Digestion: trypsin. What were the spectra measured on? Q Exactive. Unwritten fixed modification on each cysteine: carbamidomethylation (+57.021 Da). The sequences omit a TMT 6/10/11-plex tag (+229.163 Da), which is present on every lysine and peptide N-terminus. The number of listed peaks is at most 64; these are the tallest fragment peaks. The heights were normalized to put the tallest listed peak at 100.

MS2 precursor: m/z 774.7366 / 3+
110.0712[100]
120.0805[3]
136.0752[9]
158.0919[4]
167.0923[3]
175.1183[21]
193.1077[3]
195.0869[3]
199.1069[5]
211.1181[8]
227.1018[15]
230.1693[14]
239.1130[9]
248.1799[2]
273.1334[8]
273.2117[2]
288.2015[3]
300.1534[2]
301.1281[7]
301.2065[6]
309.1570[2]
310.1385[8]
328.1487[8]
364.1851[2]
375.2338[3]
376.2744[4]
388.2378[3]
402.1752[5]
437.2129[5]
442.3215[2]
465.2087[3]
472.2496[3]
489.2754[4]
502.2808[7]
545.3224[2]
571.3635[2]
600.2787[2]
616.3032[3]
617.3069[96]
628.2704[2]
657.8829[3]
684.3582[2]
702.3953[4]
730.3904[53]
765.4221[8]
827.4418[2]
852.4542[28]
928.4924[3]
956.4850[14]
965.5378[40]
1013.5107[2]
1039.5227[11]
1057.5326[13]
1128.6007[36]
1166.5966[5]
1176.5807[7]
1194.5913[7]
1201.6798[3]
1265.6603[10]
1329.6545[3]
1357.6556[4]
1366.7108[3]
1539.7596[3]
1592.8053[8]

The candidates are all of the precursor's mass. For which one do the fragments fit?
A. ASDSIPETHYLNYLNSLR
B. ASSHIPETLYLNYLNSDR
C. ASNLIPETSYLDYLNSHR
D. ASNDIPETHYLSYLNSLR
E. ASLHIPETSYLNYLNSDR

D, namely ASNDIPETHYLSYLNSLR.

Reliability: 0.99
Peak identities: 110.0712 immonium H; 136.0752 immonium Y; 158.0919 y1-NH3; 175.1183 y1; 199.1069 int(PE-CO); 211.1181 int(TH-CO); 227.1018 int(PE); 230.1693 intact tag; 239.1130 int(TH); 273.1334 int(HY-CO); 273.2117 a1; 288.2015 y2; 301.1281 int(HY); 301.2065 b1; 310.1385 int(PET-H2O); 328.1487 int(PET); 364.1851 int(YLS); 375.2338 y3; 388.2378 b2; 402.1752 int(THY); 465.2087 int(PETH); 472.2496 y4-NH3; 489.2754 y4; 502.2808 b3; 600.2787 b4-NH3; 617.3069 b4; 628.2704 int(PETHY); 702.3953 a5; 730.3904 b5; 765.4221 y6; 827.4418 b6; 852.4542 y7; 928.4924 a7; 956.4850 b7; 965.5378 y8; 1039.5227 b8-H2O; 1057.5326 b8; 1128.6007 y9; 1166.5966 a9; 1176.5807 b9-H2O; 1194.5913 b9; 1265.6603 y10; 1329.6545 a10; 1357.6556 b10; 1366.7108 y11; 1539.7596 b12-H2O; 1592.8053 y13